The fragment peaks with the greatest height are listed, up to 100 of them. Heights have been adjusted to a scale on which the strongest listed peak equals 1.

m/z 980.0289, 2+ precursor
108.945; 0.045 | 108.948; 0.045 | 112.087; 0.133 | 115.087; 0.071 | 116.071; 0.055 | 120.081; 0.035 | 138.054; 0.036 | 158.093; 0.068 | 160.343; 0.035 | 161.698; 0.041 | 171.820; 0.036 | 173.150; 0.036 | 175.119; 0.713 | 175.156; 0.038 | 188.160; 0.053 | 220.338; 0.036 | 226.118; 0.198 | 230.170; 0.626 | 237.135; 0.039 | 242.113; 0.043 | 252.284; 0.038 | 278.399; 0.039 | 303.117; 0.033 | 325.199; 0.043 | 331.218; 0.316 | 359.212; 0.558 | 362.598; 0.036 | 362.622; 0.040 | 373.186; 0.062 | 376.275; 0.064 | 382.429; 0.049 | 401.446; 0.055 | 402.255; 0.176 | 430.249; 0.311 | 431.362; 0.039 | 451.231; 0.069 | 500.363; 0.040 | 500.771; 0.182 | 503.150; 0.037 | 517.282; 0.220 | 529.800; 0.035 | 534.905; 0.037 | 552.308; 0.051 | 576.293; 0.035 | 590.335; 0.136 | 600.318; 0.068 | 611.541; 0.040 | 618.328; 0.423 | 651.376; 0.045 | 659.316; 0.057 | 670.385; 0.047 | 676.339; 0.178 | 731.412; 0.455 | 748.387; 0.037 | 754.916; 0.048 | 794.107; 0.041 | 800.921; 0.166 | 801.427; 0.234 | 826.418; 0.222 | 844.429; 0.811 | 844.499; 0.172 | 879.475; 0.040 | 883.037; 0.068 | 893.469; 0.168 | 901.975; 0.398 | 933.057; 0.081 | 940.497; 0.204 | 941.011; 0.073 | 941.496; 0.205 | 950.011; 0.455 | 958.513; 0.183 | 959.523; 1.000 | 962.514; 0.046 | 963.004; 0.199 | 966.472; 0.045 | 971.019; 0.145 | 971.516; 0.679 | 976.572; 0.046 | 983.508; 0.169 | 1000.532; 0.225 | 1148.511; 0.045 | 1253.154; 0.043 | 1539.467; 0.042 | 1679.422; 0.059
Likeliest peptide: [+229.1629]-EASTLIDRPAPQFER, probability 99%
Modifications: a TMT 6/10/11-plex tag on the N-terminus
Formula: C83[13C]4H140N23[15N]O27
Mass error: +0.4 ppm
Matched intensity: 70%
From protein: Band 4.1-like protein 2 (Epb41l2, O70318)
Location: 520-534
Measured neutral mass: 1958.043 Da
Peak labels: imm R-NH3 112.09, imm F 120.08, y1-NH3 158.09, y1 175.12, PQ internal 226.12, cleaved tag 230.17, RPA internal 325.20, a1 331.22, b1 359.21, PQF internal 373.19, a2 402.26, b2 430.25, y3 451.23, y8^2+ 500.77, b3 517.28, a4 590.34, b4-H2O 600.32, b4 618.33, y5-NH3 659.32, y5 676.34, b5 731.41, b12^2+ 754.92, y14^2+ 800.92, y14^2+ isotope 801.43, y7-H2O 826.42, y7 844.43, b6 844.50, b7 959.52, precursor-H2O^2+ 971.02, precursor-NH3^2+ 971.52, y8-NH3 983.51, y8 1000.53

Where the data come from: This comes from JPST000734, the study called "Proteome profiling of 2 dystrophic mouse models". The biological source of the sample is Mus musculus. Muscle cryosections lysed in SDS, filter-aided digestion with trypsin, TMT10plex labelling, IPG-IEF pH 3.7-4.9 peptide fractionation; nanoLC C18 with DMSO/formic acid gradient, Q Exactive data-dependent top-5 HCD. Conditions of this sample: strain: C57BL/6 background; material: tibialis anterior muscle; health: mixed: healthy and Duchenne muscular dystrophy models; multiplexed genotypes: wild type, mdx, mdx52 (3 mice each); fraction: IEF fraction 57. Enzymatic digestion was performed using trypsin. The measurements used Q Exactive as the mass spectrometer and HCD for fragmentation.